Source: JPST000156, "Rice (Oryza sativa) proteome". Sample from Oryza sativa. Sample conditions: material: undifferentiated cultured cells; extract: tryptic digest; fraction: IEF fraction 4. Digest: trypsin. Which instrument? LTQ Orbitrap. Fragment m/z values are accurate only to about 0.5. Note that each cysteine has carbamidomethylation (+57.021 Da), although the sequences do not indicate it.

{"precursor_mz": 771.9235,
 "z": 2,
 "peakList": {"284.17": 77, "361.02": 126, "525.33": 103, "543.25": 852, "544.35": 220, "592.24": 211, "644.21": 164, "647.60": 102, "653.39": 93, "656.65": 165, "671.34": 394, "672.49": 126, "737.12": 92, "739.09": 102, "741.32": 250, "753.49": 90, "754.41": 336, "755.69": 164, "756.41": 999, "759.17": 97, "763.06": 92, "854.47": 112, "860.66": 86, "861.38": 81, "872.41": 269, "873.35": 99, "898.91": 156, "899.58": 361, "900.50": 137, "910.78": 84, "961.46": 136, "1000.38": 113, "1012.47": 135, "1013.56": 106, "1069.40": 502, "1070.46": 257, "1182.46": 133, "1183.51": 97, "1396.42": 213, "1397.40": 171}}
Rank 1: ACELGLEVKPWIK (0.99)
Chemical formula: C71H115N17O19S; Theoretical neutral mass: 1541.8276 Da; Precursor error: +3.1 ppm; Bond coverage: 8 of 12; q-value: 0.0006
Interpreted peaks: 543.25 y4, 671.34 y5 +K, 899.58 y7 +EV, 1012.47 y8 +L, 1069.40 y9 +G, 1182.46 y10 +L, 656.65 y11++ +E, 361.02 b3 +ACE, 644.21 b6 +LGL, 872.41 b8 +EV, 1000.38 b9 +K, 1396.42 b12 +PWI, 525.33 y4-H2O, 653.39 y5-H2O, 763.06 prec-H2O++, 544.35 y4 isotope, 672.49 y5 isotope, 873.35 b8 isotope, 900.50 y7 isotope, 1013.56 y8 isotope, 1070.46 y9 isotope, 1183.51 y10 isotope, 1397.40 b12 isotope